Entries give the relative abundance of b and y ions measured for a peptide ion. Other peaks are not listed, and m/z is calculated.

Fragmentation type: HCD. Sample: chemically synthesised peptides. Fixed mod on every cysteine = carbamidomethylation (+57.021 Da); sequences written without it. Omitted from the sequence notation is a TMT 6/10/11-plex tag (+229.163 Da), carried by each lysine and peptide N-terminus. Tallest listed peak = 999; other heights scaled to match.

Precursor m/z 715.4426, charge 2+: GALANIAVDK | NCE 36
287.192 150 b1
358.229 420 b2
376.276 999 y1
471.313 529 b3
491.303 310 y2
542.350 390 b4
590.371 250 y3
656.393 789 b5
661.408 549 y4
769.477 539 b6
774.492 200 y5
840.514 490 b7
888.535 300 y6
939.582 300 b8
959.572 320 y7
1054.609 589 b9
1072.656 240 y8
1143.693 70 y9

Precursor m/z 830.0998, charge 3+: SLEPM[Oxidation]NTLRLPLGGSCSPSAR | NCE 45
175.119 669 y1
246.156 80 y2
317.202 509 b1
333.188 20 y3
430.241 160 y4
430.286 360 b2
517.273 100 y5
544.761 20 y11^2+
559.329 999 b3
656.382 60 b4
677.304 50 y6
735.896 140 y14^2+
764.336 40 y7
786.420 40 y15^2+
803.417 40 b5
821.357 80 y8
843.441 60 y16^2+
878.378 300 y9
991.463 140 y10
1088.515 789 y11
1201.599 240 y12

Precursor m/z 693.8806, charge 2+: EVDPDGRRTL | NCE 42
301.690 100 y5^2+
359.213 270 b1
389.251 100 y3
407.730 120 y7^2+
458.281 150 b2
573.308 999 b3
602.373 140 y5
628.333 110 b9^2+
785.388 160 b5
814.453 80 y7

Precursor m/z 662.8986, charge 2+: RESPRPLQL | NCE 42
132.102 71 y1
260.160 383 y2
386.271 666 b1
405.745 394 y7^2+
428.254 535 b5^2+
470.297 525 y4
476.780 101 b6^2+
515.314 303 b2
533.322 626 b7^2+
597.351 494 b8^2+
602.346 232 b3
626.398 81 y5
699.399 151 b4
723.451 414 y6
810.483 999 y7
939.526 616 y8

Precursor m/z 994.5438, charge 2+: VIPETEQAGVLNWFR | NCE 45
175.119 230 y1
322.187 60 y2
329.239 999 b1
442.323 300 b2
508.267 60 y3
622.310 40 y4
668.418 70 b4
735.394 30 y5
769.466 40 b5
834.462 10 y6
891.484 40 y7
898.508 50 b6
962.521 30 y8
1026.567 20 b7
1090.579 30 y9
1154.625 20 b9
1219.622 10 y10
1320.670 20 y11
1546.765 30 y13

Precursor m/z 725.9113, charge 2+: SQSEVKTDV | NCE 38
317.202 160 b1
445.261 120 b2
532.293 70 b3
559.335 230 b6^2+
609.858 110 b7^2+
661.335 270 b4
667.372 999 b8^2+
691.419 150 y4
760.404 180 b5
790.487 130 y5
919.530 40 y6
1006.562 80 y7
1134.620 60 y8

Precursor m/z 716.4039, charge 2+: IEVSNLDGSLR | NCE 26
175.119 170 y1
288.203 10 y2
343.254 220 b1
432.257 999 y4
472.297 210 b2
547.283 30 y5
571.365 110 b3
658.397 40 b4
660.367 20 y6
772.440 80 b5
774.410 30 y7
861.442 100 y8
885.524 60 b6
960.511 150 y9
1000.551 709 b7
1089.553 220 y10
1144.605 80 b9
1257.689 60 b10

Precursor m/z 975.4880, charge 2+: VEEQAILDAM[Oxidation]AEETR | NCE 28
175.119 400 y1
276.167 799 y2
329.239 599 b1
405.209 200 y3
458.281 599 b2
587.324 599 b3
715.382 400 b4
786.419 599 b5
823.361 799 y7
899.504 599 b6
1012.588 400 b7
1127.615 999 b8